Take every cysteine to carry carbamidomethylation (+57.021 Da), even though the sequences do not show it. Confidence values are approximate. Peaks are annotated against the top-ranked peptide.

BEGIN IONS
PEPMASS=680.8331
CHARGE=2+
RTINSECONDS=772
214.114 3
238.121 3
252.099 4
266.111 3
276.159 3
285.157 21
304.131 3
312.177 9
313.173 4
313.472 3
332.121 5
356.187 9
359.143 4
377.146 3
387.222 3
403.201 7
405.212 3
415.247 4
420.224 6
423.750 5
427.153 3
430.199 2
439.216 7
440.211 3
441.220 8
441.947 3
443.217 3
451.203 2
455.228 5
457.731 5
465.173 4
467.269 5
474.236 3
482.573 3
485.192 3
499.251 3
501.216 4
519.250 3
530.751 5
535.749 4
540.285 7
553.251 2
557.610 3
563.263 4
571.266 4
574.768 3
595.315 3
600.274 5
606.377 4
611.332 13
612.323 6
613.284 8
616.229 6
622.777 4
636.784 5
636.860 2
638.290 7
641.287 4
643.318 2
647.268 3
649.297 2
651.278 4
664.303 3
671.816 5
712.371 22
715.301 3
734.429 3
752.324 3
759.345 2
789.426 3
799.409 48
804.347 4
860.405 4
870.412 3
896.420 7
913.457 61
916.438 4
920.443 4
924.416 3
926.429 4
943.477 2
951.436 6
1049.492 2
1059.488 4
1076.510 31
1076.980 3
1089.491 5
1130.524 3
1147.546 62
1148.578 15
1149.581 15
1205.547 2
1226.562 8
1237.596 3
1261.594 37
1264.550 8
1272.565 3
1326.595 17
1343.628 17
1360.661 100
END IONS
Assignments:
1360.66 prec
1147.55 y10
913.46 y8
799.41 y7
1261.59 y11
1076.51 y9
712.37 y6
285.16 b3
611.33 y5
312.18 y2
441.22 y3
896.42 y8-NH3
540.29 y4
671.82 prec-H2O^2
804.35 b8-NH3
920.44 b9
1059.49 y9-NH3
622.78 y11-NH3^2
1130.52 y10-NH3
1049.49 b10
649.30 b6
Matches:
- VNAYNSTAVEHR, 99%
Elemental formula: C57H89N19O20
Calculated mass: 1359.6531 Da
Mass error: -1.1 ppm
Backbone bonds with an ion: 10 of 11
Source protein: TonB-linked outer membrane protein, SusC/RagA family (SAMN05444388_101374, A0A1M5GE35)
Organism: Flavobacterium johnsoniae
Observed mass: 1359.652 Da
Cleavage: one end was not made by the enzyme
Order taken from the database: H11-R12

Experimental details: The sample material stems from Flavobacterium johnsoniae. Proteins were cut into peptides with trypsin. Instrument used: timsTOF Pro.